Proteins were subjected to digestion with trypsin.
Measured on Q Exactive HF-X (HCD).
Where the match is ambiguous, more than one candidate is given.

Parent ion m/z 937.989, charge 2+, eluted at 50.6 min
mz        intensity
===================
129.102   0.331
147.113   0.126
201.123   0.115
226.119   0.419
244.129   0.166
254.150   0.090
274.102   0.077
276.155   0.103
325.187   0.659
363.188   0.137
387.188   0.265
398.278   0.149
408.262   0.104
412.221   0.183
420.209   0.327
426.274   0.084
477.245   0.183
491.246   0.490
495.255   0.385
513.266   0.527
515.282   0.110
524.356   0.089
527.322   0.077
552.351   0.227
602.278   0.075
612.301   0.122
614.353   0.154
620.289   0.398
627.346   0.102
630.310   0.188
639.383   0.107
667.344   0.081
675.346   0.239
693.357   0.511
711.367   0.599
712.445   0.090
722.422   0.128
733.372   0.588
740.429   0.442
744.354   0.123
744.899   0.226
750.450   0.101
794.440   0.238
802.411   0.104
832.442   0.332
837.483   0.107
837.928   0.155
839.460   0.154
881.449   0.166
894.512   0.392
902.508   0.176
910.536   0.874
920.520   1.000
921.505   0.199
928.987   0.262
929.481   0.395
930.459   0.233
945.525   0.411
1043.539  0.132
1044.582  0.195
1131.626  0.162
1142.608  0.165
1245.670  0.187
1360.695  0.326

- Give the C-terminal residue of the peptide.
  K, lysine.

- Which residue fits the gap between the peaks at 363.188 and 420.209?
  That is a gap of 57.021, so it matches glycine (G) (residue mass 57.021).

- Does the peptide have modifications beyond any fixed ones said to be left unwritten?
  None.

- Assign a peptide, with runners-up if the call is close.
  LSADKDNSVLVLEAGSEK
ID confidence: 99%

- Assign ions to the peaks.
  {"y1-H2O": 129.102, "y1": 147.113, "b2": 201.123, "int DK": 244.129, "b3-H2O": 254.150, "int SAD": 274.102, "y2": 276.155, "y3": 363.188, "b4": 387.188, "y4": 420.209, "y5": 491.246, "b10-H2O++": 513.266, "b5": 515.282, "y6-H2O": 602.278, "b6-H2O": 612.301, "y6": 620.289, "b6": 630.310, "y7": 733.372, "b7": 744.354, "y14++": 744.899, "y15++": 802.411, "y8": 832.442, "y16++": 837.928, "y17++": 881.449, "prec-H2O++": 928.987, "prec-NH3++": 929.481, "b9": 930.459, "y9": 945.525, "b10": 1043.539, "y11": 1131.626, "b11": 1142.608, "y12": 1245.670, "y13": 1360.695}

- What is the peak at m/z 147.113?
  m/z 147.113 represents y1, namely the last residue (K), charge 1+.